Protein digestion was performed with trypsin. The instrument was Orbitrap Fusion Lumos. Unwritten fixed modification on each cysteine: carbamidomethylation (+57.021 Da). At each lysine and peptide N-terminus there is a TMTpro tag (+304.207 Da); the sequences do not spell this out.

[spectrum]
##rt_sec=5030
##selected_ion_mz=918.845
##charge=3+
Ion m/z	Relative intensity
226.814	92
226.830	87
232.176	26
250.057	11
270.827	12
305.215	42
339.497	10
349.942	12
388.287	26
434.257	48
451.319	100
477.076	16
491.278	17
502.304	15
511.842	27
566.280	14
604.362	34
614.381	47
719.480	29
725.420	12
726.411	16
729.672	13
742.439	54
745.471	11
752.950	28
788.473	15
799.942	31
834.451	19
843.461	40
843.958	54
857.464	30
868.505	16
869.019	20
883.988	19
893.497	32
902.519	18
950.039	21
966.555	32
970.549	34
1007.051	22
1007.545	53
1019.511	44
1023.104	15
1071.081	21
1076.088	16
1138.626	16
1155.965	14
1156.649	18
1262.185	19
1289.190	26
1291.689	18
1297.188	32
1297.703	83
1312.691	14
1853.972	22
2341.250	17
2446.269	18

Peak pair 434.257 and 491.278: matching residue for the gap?
For a gap of 57.021, the match is glycine (G), with residue mass 57.021.

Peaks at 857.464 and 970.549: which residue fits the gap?
Taking the difference yields 113.085, in agreement with leucine or isoleucine (L/I), residue mass 113.084.

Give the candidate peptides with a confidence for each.
1) EGINWDKFSVIDQYK | 0.99

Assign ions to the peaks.
y1 = 451.319, y2 = 614.381, y3 = 742.439, y4 = 857.464, y5 = 970.549, y7 = 1156.649, y9++ = 868.505, y12++ = 1076.088, b1 = 434.257, b2 = 491.278, b3 = 604.362, b6 = 1019.511, b7++ = 726.411, b8++ = 799.942, b9++ = 843.461, b12++ = 1007.051, b13++ = 1071.081, y3-NH3 = 725.420, y7-H2O = 1138.626, b9-H2O++ = 834.451, b10-H2O++ = 883.988, intact tag = 305.215, b9++ M+1 = 843.958